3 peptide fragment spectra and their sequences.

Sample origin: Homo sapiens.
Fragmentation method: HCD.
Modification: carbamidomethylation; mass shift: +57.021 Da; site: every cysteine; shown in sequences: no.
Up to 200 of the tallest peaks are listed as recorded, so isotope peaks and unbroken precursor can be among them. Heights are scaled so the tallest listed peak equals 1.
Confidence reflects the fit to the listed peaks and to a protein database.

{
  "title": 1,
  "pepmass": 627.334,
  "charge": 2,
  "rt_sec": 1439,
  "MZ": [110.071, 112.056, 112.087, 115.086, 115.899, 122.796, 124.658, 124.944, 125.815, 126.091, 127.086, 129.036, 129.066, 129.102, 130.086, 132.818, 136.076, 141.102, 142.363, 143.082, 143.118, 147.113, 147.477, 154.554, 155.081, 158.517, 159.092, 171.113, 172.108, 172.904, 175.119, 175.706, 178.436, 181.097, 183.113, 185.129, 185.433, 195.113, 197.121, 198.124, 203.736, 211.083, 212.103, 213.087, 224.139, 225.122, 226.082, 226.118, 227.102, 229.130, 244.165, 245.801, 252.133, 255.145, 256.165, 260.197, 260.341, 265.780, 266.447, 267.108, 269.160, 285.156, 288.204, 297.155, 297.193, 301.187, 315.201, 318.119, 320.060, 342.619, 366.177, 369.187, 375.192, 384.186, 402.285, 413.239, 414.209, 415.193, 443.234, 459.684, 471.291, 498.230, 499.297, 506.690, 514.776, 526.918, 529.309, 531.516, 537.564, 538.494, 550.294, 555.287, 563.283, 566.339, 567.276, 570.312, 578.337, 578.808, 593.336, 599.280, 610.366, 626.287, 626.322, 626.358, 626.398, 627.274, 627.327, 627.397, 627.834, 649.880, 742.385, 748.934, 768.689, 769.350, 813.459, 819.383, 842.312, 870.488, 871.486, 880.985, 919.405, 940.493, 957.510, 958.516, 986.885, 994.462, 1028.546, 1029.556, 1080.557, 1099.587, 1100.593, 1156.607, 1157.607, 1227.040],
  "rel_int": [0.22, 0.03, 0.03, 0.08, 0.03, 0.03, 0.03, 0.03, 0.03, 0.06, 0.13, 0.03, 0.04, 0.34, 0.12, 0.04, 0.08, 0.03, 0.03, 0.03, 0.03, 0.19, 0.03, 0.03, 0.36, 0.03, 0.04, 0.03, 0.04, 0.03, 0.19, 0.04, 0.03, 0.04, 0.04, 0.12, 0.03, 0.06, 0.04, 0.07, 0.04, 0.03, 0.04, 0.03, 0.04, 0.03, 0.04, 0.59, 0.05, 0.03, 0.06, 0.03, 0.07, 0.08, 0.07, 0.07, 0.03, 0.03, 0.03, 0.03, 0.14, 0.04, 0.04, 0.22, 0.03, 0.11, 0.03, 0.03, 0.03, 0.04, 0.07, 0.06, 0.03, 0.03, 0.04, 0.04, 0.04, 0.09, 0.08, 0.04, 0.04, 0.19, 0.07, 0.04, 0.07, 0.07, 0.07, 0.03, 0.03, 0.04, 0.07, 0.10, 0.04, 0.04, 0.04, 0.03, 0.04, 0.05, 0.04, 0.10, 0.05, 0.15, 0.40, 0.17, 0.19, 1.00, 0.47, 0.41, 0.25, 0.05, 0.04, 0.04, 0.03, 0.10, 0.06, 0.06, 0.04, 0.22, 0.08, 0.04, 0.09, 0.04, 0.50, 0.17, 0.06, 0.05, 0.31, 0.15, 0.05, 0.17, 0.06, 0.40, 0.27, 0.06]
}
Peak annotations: 112.087 (R-NH3 immonium), 115.086 (int. AA-CO), 127.086 (a(2)), 129.066 (int. GA), 129.102 (y(1)-H2O), 130.086 (y(1)-NH3), 143.082 (int. AA), 147.113 (y(1)), 155.081 (b(2)), 198.124 (a(3)), 212.103 (int. PN), 226.118 (b(3)), 260.197 (y(2)), 269.160 (a(4)), 297.155 (b(4)), 366.177 (b(5)-H2O), 384.186 (b(5)), 471.291 (y(4)), 498.230 (b(7)), 514.776 (y(10)++), 550.294 (y(11)++), 578.808 (y(12)++), 610.366 (y(5)-NH3), 813.459 (y(7)), 870.488 (y(8)), 871.486 (y(8) M+1), 940.493 (y(9)-NH3), 957.510 (y(9)), 958.516 (y(9) M+1), 994.462 (b(11)), 1028.546 (y(10)), 1029.556 (y(10) M+1), 1099.587 (y(11)), 1100.593 (y(11) M+1), 1156.607 (y(12)), 1157.607 (y(12) M+1)
Hits:
- PGAASGGERPNLK (very strong, 99%)
Matched intensity: 42%; Cleavages seen: 10 of 12

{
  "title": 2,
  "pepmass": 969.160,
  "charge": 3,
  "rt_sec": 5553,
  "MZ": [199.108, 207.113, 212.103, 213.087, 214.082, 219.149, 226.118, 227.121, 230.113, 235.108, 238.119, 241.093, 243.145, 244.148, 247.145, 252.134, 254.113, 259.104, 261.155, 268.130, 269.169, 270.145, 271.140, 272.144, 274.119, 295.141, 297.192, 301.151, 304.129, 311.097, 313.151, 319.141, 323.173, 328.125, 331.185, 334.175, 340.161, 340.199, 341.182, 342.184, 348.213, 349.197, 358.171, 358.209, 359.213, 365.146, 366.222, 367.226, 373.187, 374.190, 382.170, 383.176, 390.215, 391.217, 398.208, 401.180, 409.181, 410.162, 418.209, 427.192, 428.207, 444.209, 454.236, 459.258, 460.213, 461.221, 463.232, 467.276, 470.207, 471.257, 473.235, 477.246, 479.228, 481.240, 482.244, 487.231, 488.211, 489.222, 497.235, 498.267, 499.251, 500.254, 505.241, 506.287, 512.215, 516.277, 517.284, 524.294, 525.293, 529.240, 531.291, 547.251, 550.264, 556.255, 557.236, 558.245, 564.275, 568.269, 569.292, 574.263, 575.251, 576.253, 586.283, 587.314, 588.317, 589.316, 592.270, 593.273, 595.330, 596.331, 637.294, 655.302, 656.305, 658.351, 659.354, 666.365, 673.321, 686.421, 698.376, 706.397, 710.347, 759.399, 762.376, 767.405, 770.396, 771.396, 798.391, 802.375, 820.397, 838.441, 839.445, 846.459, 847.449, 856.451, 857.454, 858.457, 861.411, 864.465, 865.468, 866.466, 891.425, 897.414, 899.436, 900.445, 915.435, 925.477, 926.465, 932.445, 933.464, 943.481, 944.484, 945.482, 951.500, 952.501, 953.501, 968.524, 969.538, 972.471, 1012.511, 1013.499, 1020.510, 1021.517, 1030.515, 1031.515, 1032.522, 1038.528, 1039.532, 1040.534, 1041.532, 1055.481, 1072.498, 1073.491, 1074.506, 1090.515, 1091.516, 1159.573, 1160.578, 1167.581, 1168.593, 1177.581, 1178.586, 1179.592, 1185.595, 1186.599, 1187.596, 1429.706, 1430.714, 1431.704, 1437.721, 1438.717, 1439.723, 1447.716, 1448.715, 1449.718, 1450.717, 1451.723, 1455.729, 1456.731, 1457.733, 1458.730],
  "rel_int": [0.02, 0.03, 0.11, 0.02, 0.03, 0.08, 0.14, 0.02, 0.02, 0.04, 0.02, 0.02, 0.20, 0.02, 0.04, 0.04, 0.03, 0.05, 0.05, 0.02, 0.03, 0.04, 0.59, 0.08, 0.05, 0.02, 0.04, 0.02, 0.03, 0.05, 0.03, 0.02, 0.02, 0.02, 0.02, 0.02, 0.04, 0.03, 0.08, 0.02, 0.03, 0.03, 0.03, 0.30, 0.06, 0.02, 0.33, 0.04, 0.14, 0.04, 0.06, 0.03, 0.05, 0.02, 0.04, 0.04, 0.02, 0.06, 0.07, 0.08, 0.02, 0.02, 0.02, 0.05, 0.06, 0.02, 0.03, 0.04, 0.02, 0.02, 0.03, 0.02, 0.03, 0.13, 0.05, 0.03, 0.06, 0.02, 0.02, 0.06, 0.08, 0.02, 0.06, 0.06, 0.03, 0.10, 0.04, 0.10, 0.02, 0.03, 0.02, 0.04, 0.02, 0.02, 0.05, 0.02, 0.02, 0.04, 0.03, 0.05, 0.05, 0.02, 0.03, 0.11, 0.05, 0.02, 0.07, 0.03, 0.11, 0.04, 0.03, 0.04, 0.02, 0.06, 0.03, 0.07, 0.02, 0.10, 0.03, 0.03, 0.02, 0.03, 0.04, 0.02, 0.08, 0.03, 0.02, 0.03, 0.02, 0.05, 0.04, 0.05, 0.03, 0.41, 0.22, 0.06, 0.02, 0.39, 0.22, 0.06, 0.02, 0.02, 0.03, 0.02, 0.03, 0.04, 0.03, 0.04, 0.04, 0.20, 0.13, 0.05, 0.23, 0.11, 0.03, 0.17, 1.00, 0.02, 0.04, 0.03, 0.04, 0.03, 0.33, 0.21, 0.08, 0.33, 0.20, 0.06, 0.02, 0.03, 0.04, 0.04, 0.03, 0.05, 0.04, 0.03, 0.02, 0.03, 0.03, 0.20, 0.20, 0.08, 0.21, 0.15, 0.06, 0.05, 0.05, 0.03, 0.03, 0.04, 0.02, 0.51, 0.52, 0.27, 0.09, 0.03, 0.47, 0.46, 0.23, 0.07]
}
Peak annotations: 212.103 (int. AGT-H2O), 230.113 (int. AGT), 243.145 (y(2)-H2O), 244.148 (y(2)-H2O M+1), 252.134 (int. PTA-H2O), 261.155 (y(2)), 268.130 (b(3)-H2O), 270.145 (int. PTA), 271.140 (int. GNV), 272.144 (int. GNV M+1), 295.141 (int. TPN-H2O), 301.151 (int. TAAG), 313.151 (int. TPN), 334.175 (int. VFS), 340.199 (y(3)-H2O), 341.182 (y(3)-NH3), 342.184 (y(3)-NH3 M+1), 358.209 (y(3)), 359.213 (y(3) M+1), 418.209 (int. GNVF), 459.258 (y(4)), 498.267 (y(5)-H2O), 499.251 (y(5)-NH3), 500.254 (y(5)-NH3 M+1), 516.277 (y(5)), 517.284 (y(5) M+1), 587.314 (y(6)), 588.317 (y(6) M+1), 589.316 (y(6) M+2), 658.351 (y(7)), 659.354 (y(7) M+1), 759.399 (y(8)), 838.441 (y(9)-H2O), 839.445 (y(9)-H2O M+1), 856.451 (y(9)), 857.454 (y(9) M+1), 858.457 (y(9) M+2), 925.477 (y(10)-H2O), 926.465 (y(10)-NH3), 943.481 (y(10)), 944.484 (y(10) M+1), 945.482 (y(10) M+2), 1012.511 (y(11)-H2O), 1030.515 (y(11)), 1031.515 (y(11) M+1), 1032.522 (y(11) M+2), 1159.573 (y(12)-H2O), 1160.578 (y(12)-H2O M+1), 1177.581 (y(12)), 1178.586 (y(12) M+1), 1179.592 (y(12) M+2), 1429.706 (y(15)-H2O), 1430.714 (y(15)-H2O M+1), 1447.716 (y(15)), 1448.715 (y(15) M+1), 1449.718 (y(15) M+2), 1450.717 (y(15) M+3)
Hits:
- EGVRNIKSMWEKGNVFSSPTAAGTPNK (strong, 90%)
Matched intensity: 40%; Cleavages seen: 12 of 26; Organism: Homo sapiens

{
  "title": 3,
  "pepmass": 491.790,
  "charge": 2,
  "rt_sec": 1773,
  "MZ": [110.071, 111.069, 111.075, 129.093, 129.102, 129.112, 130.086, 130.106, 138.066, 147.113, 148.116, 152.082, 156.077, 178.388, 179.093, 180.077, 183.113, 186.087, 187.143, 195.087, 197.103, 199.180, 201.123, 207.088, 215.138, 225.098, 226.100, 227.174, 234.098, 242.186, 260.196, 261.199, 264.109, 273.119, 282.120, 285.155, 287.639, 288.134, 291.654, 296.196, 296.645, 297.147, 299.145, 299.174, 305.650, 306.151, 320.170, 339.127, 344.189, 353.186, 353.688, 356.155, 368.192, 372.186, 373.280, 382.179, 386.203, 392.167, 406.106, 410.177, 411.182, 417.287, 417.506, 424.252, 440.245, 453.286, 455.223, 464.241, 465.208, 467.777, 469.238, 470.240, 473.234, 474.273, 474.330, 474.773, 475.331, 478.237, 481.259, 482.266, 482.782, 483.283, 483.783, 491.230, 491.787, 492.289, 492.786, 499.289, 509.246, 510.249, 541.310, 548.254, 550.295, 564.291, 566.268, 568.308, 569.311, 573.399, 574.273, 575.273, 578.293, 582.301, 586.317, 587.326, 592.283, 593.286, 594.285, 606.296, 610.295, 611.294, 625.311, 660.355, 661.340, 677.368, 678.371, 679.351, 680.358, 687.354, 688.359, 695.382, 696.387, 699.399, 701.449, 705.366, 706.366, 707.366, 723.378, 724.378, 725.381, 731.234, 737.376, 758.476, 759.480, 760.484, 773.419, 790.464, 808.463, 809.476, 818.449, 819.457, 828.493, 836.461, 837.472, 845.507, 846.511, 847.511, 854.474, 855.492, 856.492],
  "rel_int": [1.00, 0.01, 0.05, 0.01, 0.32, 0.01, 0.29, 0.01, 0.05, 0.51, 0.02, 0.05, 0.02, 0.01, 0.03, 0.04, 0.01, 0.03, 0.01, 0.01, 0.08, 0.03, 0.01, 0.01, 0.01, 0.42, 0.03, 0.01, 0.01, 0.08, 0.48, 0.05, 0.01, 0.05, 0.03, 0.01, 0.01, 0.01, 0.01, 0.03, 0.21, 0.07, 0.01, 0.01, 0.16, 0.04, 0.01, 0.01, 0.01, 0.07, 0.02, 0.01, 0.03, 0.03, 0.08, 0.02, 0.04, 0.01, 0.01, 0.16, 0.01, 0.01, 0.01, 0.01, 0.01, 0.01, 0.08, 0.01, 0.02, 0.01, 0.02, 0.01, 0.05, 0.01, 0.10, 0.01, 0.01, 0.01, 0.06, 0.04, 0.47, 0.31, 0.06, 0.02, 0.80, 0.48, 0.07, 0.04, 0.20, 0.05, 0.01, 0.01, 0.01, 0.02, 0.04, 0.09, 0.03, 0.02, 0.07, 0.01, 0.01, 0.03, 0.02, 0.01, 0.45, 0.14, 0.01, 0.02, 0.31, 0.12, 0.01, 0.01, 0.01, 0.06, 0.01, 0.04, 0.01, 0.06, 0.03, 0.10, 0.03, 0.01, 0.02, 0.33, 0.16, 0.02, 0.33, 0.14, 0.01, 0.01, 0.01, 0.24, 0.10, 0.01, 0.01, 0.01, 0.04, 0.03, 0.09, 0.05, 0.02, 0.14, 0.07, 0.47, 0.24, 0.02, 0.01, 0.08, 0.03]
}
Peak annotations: 110.071 (H immonium), 111.075 (H immonium M+1), 129.102 (y(1)-H2O), 130.086 (y(1)-NH3), 130.106 (y(1)-H2O M+1), 147.113 (y(1)), 148.116 (y(1) M+1), 183.113 (int. VT-H2O), 186.087 (int. GQ), 187.143 (int. TI-CO), 197.103 (a(2)), 199.180 (int. IL-CO), 201.123 (int. VT), 207.088 (b(2)-H2O), 215.138 (int. TI), 225.098 (b(2)), 226.100 (b(2) M+1), 227.174 (int. IL), 242.186 (y(2)-H2O), 260.196 (y(2)), 261.199 (y(2) M+1), 264.109 (b(3)-H2O), 273.119 (int. SGQ), 282.120 (b(3)), 285.155 (int. GQV), 296.645 (b(6)-H2O++), 297.147 (b(6)-H2O++ M+1), 305.650 (b(6)++), 306.151 (b(6)++ M+1), 353.186 (b(7)-H2O++), 353.688 (b(7)-H2O++ M+1), 372.186 (int. SGQV), 373.280 (y(3)), 386.203 (int. GQVT), 392.167 (b(4)-H2O), 410.177 (b(4)), 411.182 (b(4) M+1), 474.330 (y(4)), 475.331 (y(4) M+1), 482.782 (precursor-H2O++), 483.283 (precursor-H2O++ M+1), 483.783 (precursor-H2O++ M+2), 491.787 (precursor++), 492.289 (precursor++ M+1), 492.786 (precursor++ M+2), 509.246 (b(5)), 510.249 (b(5) M+1), 573.399 (y(5)), 582.301 (a(6)), 592.283 (b(6)-H2O), 593.286 (b(6)-H2O M+1), 594.285 (b(6)-H2O M+2), 610.295 (b(6)), 611.294 (b(6) M+1), 695.382 (a(7)), 696.387 (a(7) M+1), 701.449 (y(6)), 705.366 (b(7)-H2O), 706.366 (b(7)-H2O M+1), 707.366 (b(7)-H2O M+2), 723.378 (b(7)), 724.378 (b(7) M+1), 725.381 (b(7) M+2), 758.476 (y(7)), 759.480 (y(7) M+1), 760.484 (y(7) M+2), 808.463 (a(8)), 818.449 (b(8)-H2O), 819.457 (b(8)-H2O M+1), 836.461 (b(8)), 845.507 (y(8)), 846.511 (y(8) M+1), 847.511 (y(8) M+2)
Hits:
- HSGQVTILK (very strong, 99%)
Matched intensity: 86%; Cleavages seen: 8 of 8; Organism: Homo sapiens